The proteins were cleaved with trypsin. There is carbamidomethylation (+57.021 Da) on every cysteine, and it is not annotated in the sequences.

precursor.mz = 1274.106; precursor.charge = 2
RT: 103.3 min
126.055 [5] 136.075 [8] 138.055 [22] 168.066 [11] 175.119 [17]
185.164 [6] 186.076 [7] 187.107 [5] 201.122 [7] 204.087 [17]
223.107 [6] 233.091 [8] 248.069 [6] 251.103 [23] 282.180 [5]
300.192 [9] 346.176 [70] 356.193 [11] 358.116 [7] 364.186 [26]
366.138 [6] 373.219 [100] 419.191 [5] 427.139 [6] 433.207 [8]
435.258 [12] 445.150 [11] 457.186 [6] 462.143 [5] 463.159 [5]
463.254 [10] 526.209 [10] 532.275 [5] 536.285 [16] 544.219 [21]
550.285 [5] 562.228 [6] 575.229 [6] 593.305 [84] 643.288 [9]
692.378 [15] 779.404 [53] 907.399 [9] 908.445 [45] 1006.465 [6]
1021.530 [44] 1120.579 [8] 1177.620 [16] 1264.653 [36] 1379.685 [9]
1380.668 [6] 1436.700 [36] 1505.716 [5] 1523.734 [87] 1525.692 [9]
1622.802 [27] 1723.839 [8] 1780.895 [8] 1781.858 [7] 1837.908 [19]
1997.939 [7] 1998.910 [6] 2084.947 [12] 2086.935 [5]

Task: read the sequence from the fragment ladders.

The neutral mass calculated from the precursor m/z 1274.106 and charge 2+ is 2546.197 Da.

We read the y series from the C-terminus, starting from water plus a proton (19.018):
y1 175.119: +156.101 = R
y3 373.219: +198.100 = perhaps P + T (order unknown)
y4 536.285: +163.066 = Y
y5 593.305: +57.020 = G
y6 692.378: +99.073 = V
y7 779.404: +87.026 = S
y8 908.445: +129.041 = E
y9 1021.530: +113.085 = L/I
y(n) 1177.620: +156.090 = perhaps R, or G + V (order unknown)
y(n) 1264.653: +87.033 = S
y(n) 1379.685: +115.032 = D
y(n) 1436.700: +57.015 = G
y(n) 1523.734: +87.034 = S
y(n) 1622.802: +99.068 = V
y(n) 1723.839: +101.037 = T
y(n) 2084.947: +361.108 = an unread stretch
From the end of the y ladder to the whole peptide (MH+): 462.26 = an unread stretch

b ions: N-terminus first, starting mass one proton (1.007):
b2 251.103: +250.096 = perhaps S + Y (order unknown)
b3 364.186: +113.083 = L/I
b4 463.254: +99.068 = V
b5 550.285: +87.031 = S

From b 550.285, y 1723.839 and the neutral mass: 274.09 = perhaps C(+57.02) + N (order unknown)

Result: [250.096]LVS[274.09]TVSGDS[156.090]LESVGY[198.100]R, incomplete where a mass is shown. L is written for L/I.

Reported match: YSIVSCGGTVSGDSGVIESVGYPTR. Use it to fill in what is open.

250.096 = YS (calculated 250.095)
274.09 = C[+57.0215]GG (calculated 274.074)
156.090 = GV (calculated 156.090)
198.100 = PT (calculated 198.100)
The peptide's calculated mass is 2546.196 Da.

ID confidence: 99%
Assigned peaks: 136.075 -> imm. Y; 175.119 -> y1+; 187.107 -> int. VS; 201.122 -> int. SI; 223.107 -> a2+; 233.091 -> b2-H2O+; 248.069 -> int. SC; 251.103 -> b2+; 282.180 -> int. SIV-H2O; 300.192 -> int. SIV; 346.176 -> b3-H2O+; 356.193 -> y3-NH3+; 364.186 -> b3+; 373.219 -> y3+; 419.191 -> int. GYPT; 435.258 -> a4+; 463.254 -> b4+; 532.275 -> b5-H2O+; 536.285 -> y4+; 550.285 -> b5+; 593.305 -> y5+; 692.378 -> y6+; 779.404 -> y7+; 907.399 -> b9-H2O+; 908.445 -> y8+; 1006.465 -> b10-H2O+; 1021.530 -> y9+; 1177.620 -> y11+; 1264.653 -> y12+; 1379.685 -> y13+; 1436.700 -> y14+; 1505.716 -> y15-H2O+; 1523.734 -> y15+; 1622.802 -> y16+; 1723.839 -> y17+; 1780.895 -> y18+; 1837.908 -> y19+; 1997.939 -> y20+; 2084.947 -> y21+